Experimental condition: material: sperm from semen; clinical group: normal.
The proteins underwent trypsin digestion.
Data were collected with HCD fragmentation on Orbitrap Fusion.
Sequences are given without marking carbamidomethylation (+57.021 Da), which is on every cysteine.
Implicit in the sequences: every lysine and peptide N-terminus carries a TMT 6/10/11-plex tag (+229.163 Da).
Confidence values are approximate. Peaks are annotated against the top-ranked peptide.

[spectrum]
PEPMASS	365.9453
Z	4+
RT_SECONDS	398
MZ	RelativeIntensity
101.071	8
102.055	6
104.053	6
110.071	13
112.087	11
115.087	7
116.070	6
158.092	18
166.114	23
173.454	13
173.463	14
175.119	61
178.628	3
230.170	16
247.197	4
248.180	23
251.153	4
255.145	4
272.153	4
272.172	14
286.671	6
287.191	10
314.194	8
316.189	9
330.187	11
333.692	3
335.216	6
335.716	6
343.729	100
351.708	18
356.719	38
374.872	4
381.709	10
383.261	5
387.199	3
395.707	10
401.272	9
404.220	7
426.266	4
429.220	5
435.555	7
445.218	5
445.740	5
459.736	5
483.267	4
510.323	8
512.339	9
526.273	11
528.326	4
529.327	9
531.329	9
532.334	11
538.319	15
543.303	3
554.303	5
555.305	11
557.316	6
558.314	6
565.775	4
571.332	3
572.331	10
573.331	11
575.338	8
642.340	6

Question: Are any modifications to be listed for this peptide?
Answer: Yes, the peptide bears deamidation on N8.

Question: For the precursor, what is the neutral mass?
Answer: With 1.00728 as the proton mass, (m/z − 1.00728) × 4 = 1459.752 Da.

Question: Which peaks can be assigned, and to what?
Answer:
| m/z | ion |
|---|---|
| 175.119 | y_1 |
| 166.114 | y_2^2 |
| 543.303 | y_4 |
| 272.153 | y_4^2 |
| 445.218 | y_7^2 |
| 572.331 | b_3 |
| 286.671 | b_3^2 |
| 330.187 | b_4^2 |
| 395.707 | b_5^2 |
| 459.736 | b_6^2 |
| 565.775 | b_8^2 |
| 158.092 | y_1-NH3 |
| 314.194 | y_2-NH3 |
| 429.220 | y_3-NH3 |
| 526.273 | y_4-NH3 |
| 426.266 | b_2-NH3 |
| 555.305 | b_3-NH3 |
| 642.340 | b_4-NH3 |
| 101.071 | Q immonium |
| 102.055 | E immonium |
| 104.053 | M immonium |
| 112.087 | R-NH3 immonium |
| 230.170 | whole tag |

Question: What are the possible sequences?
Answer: RGESMQPN[Deamidated]RR [almost certain]

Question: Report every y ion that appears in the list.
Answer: y1, y2, y4 and y7.

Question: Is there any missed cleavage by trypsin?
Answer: The number of missed sites is 2: after R1 and R9.

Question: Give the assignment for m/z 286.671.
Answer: m/z 286.671 is b_3^2: the first 3 residues (RGE), charge 2+.

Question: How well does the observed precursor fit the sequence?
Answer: We calculate m/z 365.9452, so the error is +0.3 ppm.